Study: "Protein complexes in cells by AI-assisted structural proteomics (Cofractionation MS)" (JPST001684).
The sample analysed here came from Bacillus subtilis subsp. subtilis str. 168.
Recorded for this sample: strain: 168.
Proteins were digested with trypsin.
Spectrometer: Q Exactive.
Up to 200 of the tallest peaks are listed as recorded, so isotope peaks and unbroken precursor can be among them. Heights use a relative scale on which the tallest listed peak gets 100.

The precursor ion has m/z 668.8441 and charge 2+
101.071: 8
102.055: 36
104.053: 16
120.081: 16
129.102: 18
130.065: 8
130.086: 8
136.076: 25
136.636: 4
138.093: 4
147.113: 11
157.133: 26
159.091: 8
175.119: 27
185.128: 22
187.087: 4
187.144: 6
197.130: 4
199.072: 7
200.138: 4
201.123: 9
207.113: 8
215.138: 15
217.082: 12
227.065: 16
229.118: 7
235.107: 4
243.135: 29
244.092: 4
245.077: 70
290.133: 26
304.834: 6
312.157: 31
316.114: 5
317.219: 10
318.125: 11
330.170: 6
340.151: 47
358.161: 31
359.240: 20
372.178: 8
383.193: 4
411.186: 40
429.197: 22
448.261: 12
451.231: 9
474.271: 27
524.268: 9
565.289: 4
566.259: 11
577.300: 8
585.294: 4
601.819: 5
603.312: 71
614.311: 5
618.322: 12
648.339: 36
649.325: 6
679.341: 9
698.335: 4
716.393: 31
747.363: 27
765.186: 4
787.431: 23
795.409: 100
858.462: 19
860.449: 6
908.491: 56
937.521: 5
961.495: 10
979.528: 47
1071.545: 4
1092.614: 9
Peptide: EDIALFAEMGLK (99%)
Chemical formula: C60H97N13O19S | Intensity explained: 55% | Cleavages seen: 9 of 11 | Organism: Bacillus subtilis | Observed mass: 1335.674 Da | Order not shown by the fragments: E1-D2, G10-L11
Matched peaks: 147.113: y(1), 317.219: y(3), 448.261: y(4), 577.300: y(5), 648.339: y(6), 795.409: y(7), 908.491: y(8), 979.528: y(9), 1092.614: y(10), 245.077: b(2), 358.161: b(3), 429.197: b(4), 129.102: y(1)-H2O, 130.086: y(1)-NH3, 227.065: b(2)-H2O, 340.151: b(3)-H2O, 411.186: b(4)-H2O, 524.268: b(5)-H2O, 102.055: a(1), 217.082: a(2), 330.170: a(3), 157.133: internal IA-CO, 185.128: internal IA, 201.123: internal DI-CO, 229.118: internal DI, 104.053: immonium M, 120.081: immonium F